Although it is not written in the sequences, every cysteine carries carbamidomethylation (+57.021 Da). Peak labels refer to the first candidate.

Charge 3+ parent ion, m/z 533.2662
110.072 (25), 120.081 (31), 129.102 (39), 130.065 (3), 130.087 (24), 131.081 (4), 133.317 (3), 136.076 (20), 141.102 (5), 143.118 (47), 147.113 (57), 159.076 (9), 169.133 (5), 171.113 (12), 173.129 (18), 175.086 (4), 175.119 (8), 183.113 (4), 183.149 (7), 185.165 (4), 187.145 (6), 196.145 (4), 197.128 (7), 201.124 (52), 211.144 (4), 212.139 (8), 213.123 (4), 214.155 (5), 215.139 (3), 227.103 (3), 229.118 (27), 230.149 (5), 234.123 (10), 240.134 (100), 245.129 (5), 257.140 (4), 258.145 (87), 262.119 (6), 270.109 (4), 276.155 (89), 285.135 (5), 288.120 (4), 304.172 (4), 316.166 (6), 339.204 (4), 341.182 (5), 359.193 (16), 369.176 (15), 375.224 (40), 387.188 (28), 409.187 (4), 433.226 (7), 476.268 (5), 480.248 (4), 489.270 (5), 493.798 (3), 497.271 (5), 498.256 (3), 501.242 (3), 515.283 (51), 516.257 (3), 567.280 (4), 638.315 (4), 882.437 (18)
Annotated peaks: y1+ at 147.113, y2+ at 276.155, y4+ at 567.280, y5+ at 638.315, y7+ at 882.437, b2+ at 171.113, b9++ at 516.257, y1-H2O+ at 129.102, y1-NH3+ at 130.087, y2-H2O+ at 258.145, y3-NH3+ at 387.188, y8-H2O++ at 501.242, a2+ at 143.118, int. NF-CO at 234.123, int. PF at 245.129, int. FH-CO at 257.140, int. NF at 262.119, int. FH at 285.135, int. PFA at 316.166, int. NFF at 409.187, Imm-H at 110.072, Imm-F at 120.081, Imm-Y at 136.076
Peptide call: AVNFFHPFAYQEK
Estimated probability: 99%
Mods: none
Chemical formula: C78H104N18O19
Error: +2.7 ppm
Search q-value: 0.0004
Species: Caenorhabditis elegans
Measured neutral mass: 1596.777 Da
Order taken from the database: A1-V2, N3-H6, P7-F8, Y10-Q11

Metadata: Species in the dataset: Caenorhabditis elegans and Homo sapiens. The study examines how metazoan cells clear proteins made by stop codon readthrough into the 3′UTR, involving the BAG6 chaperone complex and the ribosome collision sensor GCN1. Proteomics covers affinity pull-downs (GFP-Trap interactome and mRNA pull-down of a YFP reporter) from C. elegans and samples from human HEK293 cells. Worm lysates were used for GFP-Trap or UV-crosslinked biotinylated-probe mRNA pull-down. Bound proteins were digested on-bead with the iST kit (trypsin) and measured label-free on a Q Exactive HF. Digested with trypsin. Acquisition details: instrument Q Exactive HF, fragmentation HCD.